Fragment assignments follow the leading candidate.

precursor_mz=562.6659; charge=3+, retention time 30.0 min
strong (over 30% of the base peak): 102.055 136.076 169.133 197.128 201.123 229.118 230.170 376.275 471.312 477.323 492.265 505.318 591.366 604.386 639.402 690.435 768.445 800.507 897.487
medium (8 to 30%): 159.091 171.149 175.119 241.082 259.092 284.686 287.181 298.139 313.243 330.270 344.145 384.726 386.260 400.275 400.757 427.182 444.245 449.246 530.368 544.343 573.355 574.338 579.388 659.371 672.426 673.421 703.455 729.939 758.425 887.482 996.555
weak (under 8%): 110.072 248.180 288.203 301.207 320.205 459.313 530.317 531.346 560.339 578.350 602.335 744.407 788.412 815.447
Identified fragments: 376.275 = y1 +K[TMT6plex]; 477.323 = y2 +T; 591.366 = y3 +N; 690.435 = y4 +V; 301.207 = b1 +[TMT6plex]-A; 400.275 = b2 +V; 471.312 = b3 +A; 639.402 = b5 +PA; 768.445 = b6 +E; 897.487 = b7 +E; 996.555 = b8 +V; 459.313 = y2-H2O; 573.355 = y3-H2O; 574.338 = y3-NH3; 287.181 = y3-H2O^2; 672.426 = y4-H2O; 298.139 = internal PAE; 427.182 = internal PAEE; 102.055 = imm(E); 230.170 = cleaved tag
Candidate sequences:
1. [TMT6plex]-AVAPAEEVVNTK[TMT6plex] (99%)
Modified residues: a TMT 6/10/11-plex tag on the N-terminus and a TMT 6/10/11-plex tag on K12; Error: -0.4 ppm; Share of listed intensity explained: 48%; Bond coverage: 10 of 11; Protein match: RNA polymerase sigma factor SigA (sigA, A0A6P1ZME2); Position in protein: 504-515

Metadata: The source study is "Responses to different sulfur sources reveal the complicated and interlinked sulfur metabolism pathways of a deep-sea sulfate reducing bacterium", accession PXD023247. Taxon: Oceanidesulfovibrio marinus. Protease: trypsin. Peptides were fragmented with HCD and the spectra were recorded on Q Exactive Plus.